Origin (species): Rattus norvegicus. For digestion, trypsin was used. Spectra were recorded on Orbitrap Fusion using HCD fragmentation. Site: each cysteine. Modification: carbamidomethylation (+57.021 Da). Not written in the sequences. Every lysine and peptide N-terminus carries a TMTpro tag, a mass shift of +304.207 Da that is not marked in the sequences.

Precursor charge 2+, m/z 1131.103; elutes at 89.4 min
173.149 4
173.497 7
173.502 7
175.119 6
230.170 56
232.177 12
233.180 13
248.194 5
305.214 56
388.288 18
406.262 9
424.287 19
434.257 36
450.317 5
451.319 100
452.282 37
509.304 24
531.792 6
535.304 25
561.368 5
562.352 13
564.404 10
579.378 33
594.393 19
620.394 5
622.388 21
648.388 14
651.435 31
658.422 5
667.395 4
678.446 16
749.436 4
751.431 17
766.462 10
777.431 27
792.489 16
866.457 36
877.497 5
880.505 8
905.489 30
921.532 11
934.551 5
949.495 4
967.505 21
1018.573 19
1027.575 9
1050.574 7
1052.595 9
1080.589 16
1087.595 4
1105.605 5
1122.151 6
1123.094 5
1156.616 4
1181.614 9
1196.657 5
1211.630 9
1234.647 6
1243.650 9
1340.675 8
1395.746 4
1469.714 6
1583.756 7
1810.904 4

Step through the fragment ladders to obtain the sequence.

A precursor at m/z 1131.103 with charge 2+ means a neutral mass of 2260.191 Da.

y ladder, read from the C-terminal end, beginning with water plus a proton (19.018):
y1 451.319: +432.301 = K(+304.21)
y2 579.378: +128.059 = Q
y3 678.446: +99.068 = V
y4 792.489: +114.043 = N
y5 921.532: +129.043 = E
y6 1050.574: +129.042 = E
y7 1181.614: +131.040 = M
y9 1395.746: +214.132 = a gap that could be L/I + T
Intact peptide (MH+) less the final y ion: 865.45 = a gap, left open

b series from the N-terminal end, starting value H+ (1.007):
b1 452.282: +451.275 = F with the terminal +304.21
b2 509.304: +57.022 = G
b3 622.388: +113.084 = L/I
b4 751.431: +129.043 = E
b5 866.457: +115.026 = D
b6 967.505: +101.048 = T
b7 1080.589: +113.084 = L/I
b8 1211.630: +131.041 = M
b9 1340.675: +129.045 = E
b10 1469.714: +129.039 = E
b11 1583.756: +114.042 = N
MH+ less water exceeds the last b ion by 659.43, corresponding to a gap, left open

The matched peptide is FGIEDTLMEENVQK, calculated mass 2260.191 Da. The mass differences alone cannot distinguish L from I.

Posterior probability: 99%
Ion assignments: 305.214 intact tag; 424.287 a1; 451.319 y1; 452.282 b1; 509.304 b2; 561.368 y2-H2O; 562.352 y2-NH3; 579.378 y2; 594.393 a3; 622.388 b3; 678.446 y3; 751.431 b4; 792.489 y4; 866.457 b5; 921.532 y5; 949.495 b6-H2O; 967.505 b6; 1050.574 y6; 1052.595 a7; 1080.589 b7; 1181.614 y7; 1211.630 b8; 1340.675 b9; 1395.746 y9; 1469.714 b10; 1583.756 b11
Another precursor seems to contribute: ETLEQLSEFNDSLK, charge 2, m/z 1131.10; its peaks: 535.304 b2; 564.404 y2; 648.388 b3; 651.435 y3; 766.462 y4; 777.431 b4; 880.505 y5; 905.489 b5; 1018.573 b6; 1027.575 y6; 1105.605 b7; 1156.616 y7; 1234.647 b8; 1243.650 y8; 1810.904 b13